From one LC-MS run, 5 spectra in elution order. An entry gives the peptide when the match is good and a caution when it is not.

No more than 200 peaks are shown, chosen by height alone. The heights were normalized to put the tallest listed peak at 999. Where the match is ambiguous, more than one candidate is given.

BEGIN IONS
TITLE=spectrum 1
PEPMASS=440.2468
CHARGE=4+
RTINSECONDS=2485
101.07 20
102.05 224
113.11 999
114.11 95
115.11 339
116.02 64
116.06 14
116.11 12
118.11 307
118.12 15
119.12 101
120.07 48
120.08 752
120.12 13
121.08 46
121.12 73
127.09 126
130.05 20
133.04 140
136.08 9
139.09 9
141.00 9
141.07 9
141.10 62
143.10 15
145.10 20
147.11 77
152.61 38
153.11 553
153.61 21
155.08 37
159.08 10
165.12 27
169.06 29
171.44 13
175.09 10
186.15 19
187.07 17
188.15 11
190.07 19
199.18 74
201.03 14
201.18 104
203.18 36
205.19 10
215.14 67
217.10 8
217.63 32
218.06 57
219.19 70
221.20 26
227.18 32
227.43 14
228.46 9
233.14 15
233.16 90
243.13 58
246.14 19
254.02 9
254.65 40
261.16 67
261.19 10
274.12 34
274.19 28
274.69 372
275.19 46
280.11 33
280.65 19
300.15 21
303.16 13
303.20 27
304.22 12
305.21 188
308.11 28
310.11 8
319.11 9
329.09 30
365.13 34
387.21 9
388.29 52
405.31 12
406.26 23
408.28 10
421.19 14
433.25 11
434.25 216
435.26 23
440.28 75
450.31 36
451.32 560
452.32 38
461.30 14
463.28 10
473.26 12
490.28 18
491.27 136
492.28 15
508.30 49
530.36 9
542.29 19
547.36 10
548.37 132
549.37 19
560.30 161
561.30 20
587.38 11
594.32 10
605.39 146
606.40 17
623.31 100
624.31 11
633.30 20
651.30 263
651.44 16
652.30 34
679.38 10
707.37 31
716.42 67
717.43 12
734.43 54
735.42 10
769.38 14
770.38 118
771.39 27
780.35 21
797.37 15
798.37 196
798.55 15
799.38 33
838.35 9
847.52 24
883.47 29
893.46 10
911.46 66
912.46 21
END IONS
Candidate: (+304.21)-EGC(+57.02)FLLEGPK(+304.21)
Estimated confidence: secure, 99%
Close rivals: none close
PTMs: an iTRAQ 8-plex tag on the N-terminus, carbamidomethylation on C3 and an iTRAQ 8-plex tag on K10
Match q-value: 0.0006
Annotated peaks: 102.05: immonium E | 113.11: reporter | 114.11: reporter | 115.11: reporter | 116.11: reporter | 118.11: reporter | 118.12: reporter | 119.12: reporter | 120.12: reporter | 121.12: reporter | 127.09: GP-CO internal | 133.04: immonium C(cam) | 155.08: GP internal | 159.08: EG-CO internal | 169.06: EG-H2O internal | 187.07: EG internal | 190.07: GC(+57.02)-CO internal | 199.18: LL-CO internal | 215.14: LE-CO internal | 218.06: GC(+57.02) internal | 227.18: LL internal | 233.16: FL-CO internal | 243.13: LE internal | 261.16: FL internal | 274.69: y2²⁺ | 275.19: y2²⁺ isotope | 300.15: LEG internal | 303.20: y3²⁺ | 305.21: tag ion | 365.13: GC(+57.02)F internal | 406.26: a1 | 434.25: b1 | 435.26: b1 isotope | 451.32: y1 | 452.32: y1 isotope | 463.28: a2 | 473.26: b2-H2O | 491.27: b2 | 492.28: b2 isotope | 530.36: y2-H2O | 548.37: y2 | 549.37: y2 isotope | 587.38: y3-H2O | 605.39: y3 | 606.40: y3 isotope | 623.31: a3 | 624.31: a3 isotope | 633.30: b3-H2O | 651.30: b3 | 652.30: b3 isotope | 716.42: y4-H2O | 717.43: y4-H2O isotope | 734.43: y4 | 770.38: a4 | 771.39: a4 isotope | 798.37: b4 | 799.38: b4 isotope | 847.52: y5 | 911.46: b5 | 912.46: b5 isotope

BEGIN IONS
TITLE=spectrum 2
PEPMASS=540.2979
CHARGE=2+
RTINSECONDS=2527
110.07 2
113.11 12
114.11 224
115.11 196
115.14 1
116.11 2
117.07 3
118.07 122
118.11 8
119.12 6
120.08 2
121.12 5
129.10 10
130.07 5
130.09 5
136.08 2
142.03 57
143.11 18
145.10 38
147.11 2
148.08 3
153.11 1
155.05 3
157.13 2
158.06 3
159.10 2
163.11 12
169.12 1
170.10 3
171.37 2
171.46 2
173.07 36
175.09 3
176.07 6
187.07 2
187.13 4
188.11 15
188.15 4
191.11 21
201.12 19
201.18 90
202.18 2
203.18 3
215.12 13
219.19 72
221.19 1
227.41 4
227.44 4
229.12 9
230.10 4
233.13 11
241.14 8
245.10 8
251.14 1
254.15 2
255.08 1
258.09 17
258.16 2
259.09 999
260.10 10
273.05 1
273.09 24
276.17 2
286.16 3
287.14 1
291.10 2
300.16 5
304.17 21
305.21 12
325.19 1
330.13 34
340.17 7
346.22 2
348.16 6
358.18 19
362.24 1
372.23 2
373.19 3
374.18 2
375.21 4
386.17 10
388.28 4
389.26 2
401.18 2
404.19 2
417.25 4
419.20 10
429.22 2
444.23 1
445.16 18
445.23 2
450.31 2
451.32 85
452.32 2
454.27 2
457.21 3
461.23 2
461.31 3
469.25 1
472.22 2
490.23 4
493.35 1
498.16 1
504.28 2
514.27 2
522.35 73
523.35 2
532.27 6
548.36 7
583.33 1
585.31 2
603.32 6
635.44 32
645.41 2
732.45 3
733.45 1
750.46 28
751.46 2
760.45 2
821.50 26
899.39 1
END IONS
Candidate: (+42.01)-ASEDIAK(+304.21)
Estimated confidence: probable, 90%
Close rivals: none close
PTMs: acetylation on the N-terminus and an iTRAQ 8-plex tag on K7
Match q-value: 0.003
Source protein: Ran GTPase-activating protein 1 (RANGAP1, A0A452G7G6)
Species: Capra hircus
Annotated peaks: 113.11: reporter | 114.11: reporter | 115.11: reporter | 116.11: reporter | 118.11: reporter | 119.12: reporter | 121.12: reporter | 305.21: tag ion | 330.13: b3 | 445.16: b4 | 451.32: y1 | 452.32: y1 isotope | 522.35: y2 | 523.35: y2 isotope | 635.44: y3 | 732.45: y4-H2O | 733.45: y4-H2O isotope | 750.46: y4

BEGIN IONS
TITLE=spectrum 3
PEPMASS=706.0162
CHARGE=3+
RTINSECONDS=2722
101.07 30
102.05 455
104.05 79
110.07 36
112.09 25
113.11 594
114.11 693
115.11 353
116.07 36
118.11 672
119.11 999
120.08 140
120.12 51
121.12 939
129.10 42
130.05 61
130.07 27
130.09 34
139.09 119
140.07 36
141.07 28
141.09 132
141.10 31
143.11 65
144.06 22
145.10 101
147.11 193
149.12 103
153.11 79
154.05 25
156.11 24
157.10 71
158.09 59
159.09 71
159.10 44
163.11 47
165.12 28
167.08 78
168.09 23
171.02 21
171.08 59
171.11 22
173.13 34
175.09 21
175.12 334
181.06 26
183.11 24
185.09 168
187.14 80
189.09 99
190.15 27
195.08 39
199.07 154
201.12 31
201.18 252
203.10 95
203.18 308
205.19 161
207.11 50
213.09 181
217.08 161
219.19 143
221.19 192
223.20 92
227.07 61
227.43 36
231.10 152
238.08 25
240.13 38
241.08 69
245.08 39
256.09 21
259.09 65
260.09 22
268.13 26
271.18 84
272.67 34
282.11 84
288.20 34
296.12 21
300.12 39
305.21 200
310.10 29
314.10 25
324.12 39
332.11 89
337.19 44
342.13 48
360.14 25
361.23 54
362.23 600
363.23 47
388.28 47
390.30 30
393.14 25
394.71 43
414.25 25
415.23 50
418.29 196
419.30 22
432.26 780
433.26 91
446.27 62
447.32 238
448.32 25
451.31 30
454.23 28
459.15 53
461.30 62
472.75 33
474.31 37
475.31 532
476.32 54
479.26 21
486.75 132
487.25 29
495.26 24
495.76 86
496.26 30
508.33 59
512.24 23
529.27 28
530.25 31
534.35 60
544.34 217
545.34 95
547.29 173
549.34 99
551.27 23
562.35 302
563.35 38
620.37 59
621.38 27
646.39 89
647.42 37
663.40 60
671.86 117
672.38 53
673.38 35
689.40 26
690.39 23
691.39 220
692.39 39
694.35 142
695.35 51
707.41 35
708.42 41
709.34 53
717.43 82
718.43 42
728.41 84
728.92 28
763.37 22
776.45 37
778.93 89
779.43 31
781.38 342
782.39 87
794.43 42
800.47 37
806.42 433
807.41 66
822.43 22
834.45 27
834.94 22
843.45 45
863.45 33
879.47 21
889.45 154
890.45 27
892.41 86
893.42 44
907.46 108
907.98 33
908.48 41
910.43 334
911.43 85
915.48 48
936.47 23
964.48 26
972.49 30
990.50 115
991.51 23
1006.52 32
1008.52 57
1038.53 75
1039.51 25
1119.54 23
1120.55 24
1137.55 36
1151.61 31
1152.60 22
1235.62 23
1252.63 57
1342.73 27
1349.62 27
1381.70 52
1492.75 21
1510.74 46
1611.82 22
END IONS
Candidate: (+304.21)-IMASSPDMDM(+15.99)ATVSALR
Estimated confidence: uncertain, 45%
Close rivals: (+304.21)-IMASSPDM(+15.99)DMATVSALR (uncertain, 40%)
The fragments leave the site open.
Annotated peaks under the best match: 104.05: immonium M | 112.09: immonium R-NH3 | 113.11: reporter | 114.11: reporter | 115.11: reporter | 118.11: reporter | 119.11: reporter | 120.12: reporter | 121.12: reporter | 158.09: y1-NH3 | 175.12: y1 | 271.18: y2-NH3 | 288.20: y2 | 390.30: a1 | 418.29: b1 | 419.30: b1 isotope | 446.27: y4 | 549.34: b2 | 620.37: b3 | 621.38: b3 isotope | 646.39: y6 | 689.40: b4-H2O | 717.43: y7 | 718.43: y7 isotope | 794.43: b5 | 915.48: y9-CH4SO | 1006.52: b7 | 1119.54: b8-H2O | 1120.55: b8-H2O isotope | 1137.55: b8
Another precursor seems to contribute: (+304.21)-GLSEDTTEETLK(+304.21)ESFDGSIR/4 at m/z 706.37, with 432.26: y4 | 475.31: b2 | 562.35: b3 | 691.39: b4 | 694.35: y6 | 781.38: y7 | 806.42: b5 | 907.46: b6 | 910.43: y8 | 1342.73: y9

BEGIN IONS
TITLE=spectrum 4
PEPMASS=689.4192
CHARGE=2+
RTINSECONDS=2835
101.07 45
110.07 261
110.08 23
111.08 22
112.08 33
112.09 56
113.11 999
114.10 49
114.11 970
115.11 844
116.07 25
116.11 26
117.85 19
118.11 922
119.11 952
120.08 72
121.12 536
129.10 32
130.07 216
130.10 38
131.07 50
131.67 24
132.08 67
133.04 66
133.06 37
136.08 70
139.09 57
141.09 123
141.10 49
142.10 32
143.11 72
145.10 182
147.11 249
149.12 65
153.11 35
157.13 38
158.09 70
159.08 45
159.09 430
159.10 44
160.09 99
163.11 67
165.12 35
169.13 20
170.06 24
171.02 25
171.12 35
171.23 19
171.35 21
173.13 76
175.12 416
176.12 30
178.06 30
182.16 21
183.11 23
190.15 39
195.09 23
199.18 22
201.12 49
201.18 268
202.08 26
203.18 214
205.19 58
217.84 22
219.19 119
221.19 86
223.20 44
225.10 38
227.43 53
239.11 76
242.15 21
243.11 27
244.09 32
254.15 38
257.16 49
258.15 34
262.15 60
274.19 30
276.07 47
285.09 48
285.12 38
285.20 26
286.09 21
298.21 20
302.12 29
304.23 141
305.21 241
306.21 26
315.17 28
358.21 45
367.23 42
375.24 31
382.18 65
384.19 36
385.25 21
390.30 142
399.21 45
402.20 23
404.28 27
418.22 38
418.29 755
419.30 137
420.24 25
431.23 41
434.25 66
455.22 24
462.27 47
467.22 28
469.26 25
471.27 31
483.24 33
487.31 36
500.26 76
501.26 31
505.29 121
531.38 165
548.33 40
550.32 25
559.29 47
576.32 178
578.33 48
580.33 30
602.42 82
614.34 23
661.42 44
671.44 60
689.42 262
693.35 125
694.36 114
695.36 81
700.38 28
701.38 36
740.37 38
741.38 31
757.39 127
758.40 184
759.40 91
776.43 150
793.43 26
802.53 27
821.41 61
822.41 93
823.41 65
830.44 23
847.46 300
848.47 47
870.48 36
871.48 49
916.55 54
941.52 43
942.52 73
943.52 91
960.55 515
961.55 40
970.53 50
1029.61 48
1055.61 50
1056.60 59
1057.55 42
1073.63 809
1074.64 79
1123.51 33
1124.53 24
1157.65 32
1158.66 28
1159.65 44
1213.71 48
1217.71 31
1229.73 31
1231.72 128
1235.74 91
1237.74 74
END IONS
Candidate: (+304.21)-LLASINSTVR
Estimated confidence: secure, 98%
Close rivals: none close
PTMs: an iTRAQ 8-plex tag on the N-terminus
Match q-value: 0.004
Annotated peaks: 112.09: immonium R-NH3 | 113.11: reporter | 114.11: reporter | 115.11: reporter | 116.11: reporter | 118.11: reporter | 119.11: reporter | 121.12: reporter | 158.09: y1-NH3 | 175.12: y1 | 176.12: y1 isotope | 257.16: y2-NH3 | 274.19: y2 | 315.17: SIN internal | 358.21: y3-NH3 | 375.24: y3 | 390.30: a1 | 402.20: SINS internal | 418.29: b1 | 419.30: b1 isotope | 462.27: y4 | 531.38: b2 | 559.29: y5-NH3 | 602.42: b3 | 671.44: b4-H2O | 689.42: precursor²⁺ | 776.43: y7 | 802.53: b5 | 830.44: y8-NH3 | 847.46: y8 | 848.47: y8 isotope | 943.52: y9-NH3 | 960.55: y9 | 961.55: y9 isotope
Another precursor seems to contribute: (+304.21)-IC(+57.02)DQWDALGSLTHSR/3 at m/z 688.35, with 262.15: y2 | 399.21: y3 | 500.26: y4 | 578.33: b2 | 700.38: y6 | 757.39: y7 | 821.41: b4 | 870.48: y8 | 941.52: y9

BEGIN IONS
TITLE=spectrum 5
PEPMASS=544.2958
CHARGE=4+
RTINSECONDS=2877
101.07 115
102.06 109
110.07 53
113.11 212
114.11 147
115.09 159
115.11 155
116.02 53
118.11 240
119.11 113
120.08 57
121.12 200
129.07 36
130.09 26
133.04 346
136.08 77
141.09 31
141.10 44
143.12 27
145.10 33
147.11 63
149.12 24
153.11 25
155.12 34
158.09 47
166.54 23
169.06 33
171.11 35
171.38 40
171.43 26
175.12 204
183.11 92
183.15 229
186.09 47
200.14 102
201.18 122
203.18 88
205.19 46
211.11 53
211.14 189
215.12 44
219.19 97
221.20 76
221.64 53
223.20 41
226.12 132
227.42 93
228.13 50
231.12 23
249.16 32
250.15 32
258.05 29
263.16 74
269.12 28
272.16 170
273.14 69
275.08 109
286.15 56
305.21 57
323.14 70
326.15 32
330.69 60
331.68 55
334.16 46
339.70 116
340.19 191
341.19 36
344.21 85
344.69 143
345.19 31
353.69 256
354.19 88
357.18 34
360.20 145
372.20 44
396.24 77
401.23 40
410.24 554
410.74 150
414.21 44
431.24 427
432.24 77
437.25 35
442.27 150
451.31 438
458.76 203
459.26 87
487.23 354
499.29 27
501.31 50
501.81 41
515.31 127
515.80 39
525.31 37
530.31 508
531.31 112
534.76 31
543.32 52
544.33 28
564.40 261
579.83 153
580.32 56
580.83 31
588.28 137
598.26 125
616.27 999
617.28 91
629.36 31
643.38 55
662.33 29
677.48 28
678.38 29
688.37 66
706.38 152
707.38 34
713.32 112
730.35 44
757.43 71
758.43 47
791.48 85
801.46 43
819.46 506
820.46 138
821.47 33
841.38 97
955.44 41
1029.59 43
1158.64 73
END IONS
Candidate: (+304.21)-HTYLPLEVC(+57.02)NIVAGQR
Estimated confidence: secure, 99%
Close rivals: none close
PTMs: an iTRAQ 8-plex tag on the N-terminus and carbamidomethylation on C9
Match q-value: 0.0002
Annotated peaks: 101.07: immonium Q | 102.06: immonium E | 110.07: immonium H | 113.11: reporter | 114.11: reporter | 115.11: reporter | 118.11: reporter | 119.11: reporter | 121.12: reporter | 129.07: AG internal | 133.04: immonium C(cam) | 136.08: immonium Y | 158.09: y1-NH3 | 175.12: y1 | 183.15: LP-CO internal | 186.09: GQ internal | 211.14: LP internal | 221.64: b1²⁺ | 228.13: NI internal | 263.16: b2-H2O²⁺ | 272.16: b2²⁺ | 275.08: C(+57.02)N internal | 286.15: y2-NH3 | 305.21: tag ion | 344.69: b3-H2O²⁺ | 345.19: b3-H2O²⁺ isotope | 353.69: b3²⁺ | 354.19: b3²⁺ isotope | 360.20: y3 | 401.23: b4-H2O²⁺ | 410.24: b4²⁺ | 410.74: b4²⁺ isotope | 414.21: y4-NH3 | 431.24: y4 | 432.24: y4 isotope | 442.27: b1 | 458.76: b5²⁺ | 459.26: b5²⁺ isotope | 487.23: VC(+57.02)NI internal | 515.31: b6²⁺ | 515.80: b6²⁺ isotope | 525.31: b2-H2O | 530.31: y5 | 531.31: y5 isotope | 579.83: b7²⁺ | 629.36: b8²⁺ | 643.38: y6 | 678.38: a3 | 688.37: b3-H2O | 706.38: b3 | 707.38: b3 isotope | 713.32: PLEVC(+57.02)N internal | 757.43: y7 | 758.43: y7 isotope | 801.46: b4-H2O | 819.46: b4 | 820.46: b4 isotope | 1029.59: b6 | 1158.64: b7

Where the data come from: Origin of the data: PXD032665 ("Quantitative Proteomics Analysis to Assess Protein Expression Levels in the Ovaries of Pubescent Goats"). Species of origin: Capra hircus. Sample details: strain: Anhui white goat; material: ovary; itraq mix: prepubertal and pubertal ovaries. Proteins were proteolysed with trypsin. Instrument of acquisition: Q Exactive HF.